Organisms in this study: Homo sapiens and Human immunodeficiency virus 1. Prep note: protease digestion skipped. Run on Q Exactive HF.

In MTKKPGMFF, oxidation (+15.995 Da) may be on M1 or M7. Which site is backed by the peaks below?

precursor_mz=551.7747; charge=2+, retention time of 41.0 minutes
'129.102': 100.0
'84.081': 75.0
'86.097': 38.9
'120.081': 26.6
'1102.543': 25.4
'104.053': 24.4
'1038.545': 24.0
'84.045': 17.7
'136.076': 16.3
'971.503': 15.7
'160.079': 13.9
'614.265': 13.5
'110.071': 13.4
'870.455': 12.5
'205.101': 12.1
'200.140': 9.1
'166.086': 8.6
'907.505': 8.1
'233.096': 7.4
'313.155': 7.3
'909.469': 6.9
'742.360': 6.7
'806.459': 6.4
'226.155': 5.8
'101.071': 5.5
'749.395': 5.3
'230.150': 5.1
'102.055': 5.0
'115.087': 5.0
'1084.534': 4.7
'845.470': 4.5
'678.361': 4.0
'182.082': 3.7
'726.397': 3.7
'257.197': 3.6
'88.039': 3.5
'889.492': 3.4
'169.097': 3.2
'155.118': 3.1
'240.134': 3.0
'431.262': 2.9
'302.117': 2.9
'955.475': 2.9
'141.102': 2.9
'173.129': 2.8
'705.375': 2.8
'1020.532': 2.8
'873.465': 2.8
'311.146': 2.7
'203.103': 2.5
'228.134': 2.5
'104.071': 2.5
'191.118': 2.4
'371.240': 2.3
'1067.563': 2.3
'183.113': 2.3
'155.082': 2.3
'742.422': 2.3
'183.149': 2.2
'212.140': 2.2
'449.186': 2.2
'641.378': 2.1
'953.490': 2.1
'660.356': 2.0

Judged by y5 at 614.265, y7 at 870.455 and y8 at 971.503, the fit is to M7 and not to M1. Position of the modification: M7. Written out: MTKKPGM[Oxidation]FF.

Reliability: 0.98
Labelled peaks:
immonium K-NH3: 84.081
immonium M: 104.053
immonium F: 120.081
y1: 166.086
a2: 205.101
b2: 233.096
int(PGM[Oxidation]): 302.117
y2: 313.155
int(PGM[Oxidation]F): 449.186
y5: 614.265
y6-CH4SO: 678.361
b7-CH4SO: 726.397
y6: 742.360
y7-CH4SO: 806.459
y7: 870.455
b8-CH4SO: 873.465
y8-CH4SO: 907.505
y8-H2O: 953.490
y8: 971.503
p: 1102.543